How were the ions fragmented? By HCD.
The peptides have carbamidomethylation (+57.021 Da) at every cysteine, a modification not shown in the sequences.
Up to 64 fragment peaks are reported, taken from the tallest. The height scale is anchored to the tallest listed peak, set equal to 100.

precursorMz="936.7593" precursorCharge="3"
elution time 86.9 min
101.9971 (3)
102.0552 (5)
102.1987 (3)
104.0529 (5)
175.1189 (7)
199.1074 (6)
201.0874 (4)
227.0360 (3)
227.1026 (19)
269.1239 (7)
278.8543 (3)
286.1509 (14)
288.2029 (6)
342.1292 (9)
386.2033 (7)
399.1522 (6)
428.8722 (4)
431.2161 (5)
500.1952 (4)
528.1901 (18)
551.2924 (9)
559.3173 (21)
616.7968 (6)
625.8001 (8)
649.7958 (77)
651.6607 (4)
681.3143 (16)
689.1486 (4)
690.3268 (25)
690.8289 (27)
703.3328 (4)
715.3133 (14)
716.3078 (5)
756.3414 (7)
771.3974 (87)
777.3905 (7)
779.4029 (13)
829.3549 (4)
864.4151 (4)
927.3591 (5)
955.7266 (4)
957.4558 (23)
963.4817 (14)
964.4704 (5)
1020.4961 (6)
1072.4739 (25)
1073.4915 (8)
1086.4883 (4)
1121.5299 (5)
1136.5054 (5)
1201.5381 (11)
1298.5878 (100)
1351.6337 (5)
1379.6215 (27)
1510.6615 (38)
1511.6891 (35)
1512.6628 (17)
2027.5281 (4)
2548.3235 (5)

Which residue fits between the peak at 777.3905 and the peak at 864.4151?
The match is serine (S): gap 87.0246, residue mass 87.0320.

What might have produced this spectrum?
  ERPPAPESVGTEEMPEDGEPDAAELR [confident, 99%]

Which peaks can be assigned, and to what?
1298.5878	y12
771.3974	y7
649.7958	y12^2
1510.6615	b14
1379.6215	b13
690.8289	b13^2 isotope
690.3268	b13^2
1072.4739	y10
957.4558	y9
559.3173	y5
227.1026	int(PE)
528.1901	int(PEDGE)
681.3143	b13-18^2
286.1509	b2
715.3133	y13^2
963.4817	b9
1201.5381	y11
551.2924	b5
342.1292	int(PED)
625.8001	b12^2
386.2033	y7^2
175.1189	y1
269.1239	b2-17
777.3905	b7
616.7968	b12-18^2
1020.4961	b10
399.1522	int(PEDG)
288.2029	y2
199.1074	int(PE-28)
104.0529	immonium M
102.0552	a1
201.0874	int(AE)
864.4151	b8

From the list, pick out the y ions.
y1, y2, y5, y7, y9, y10, y11, y12 and y13.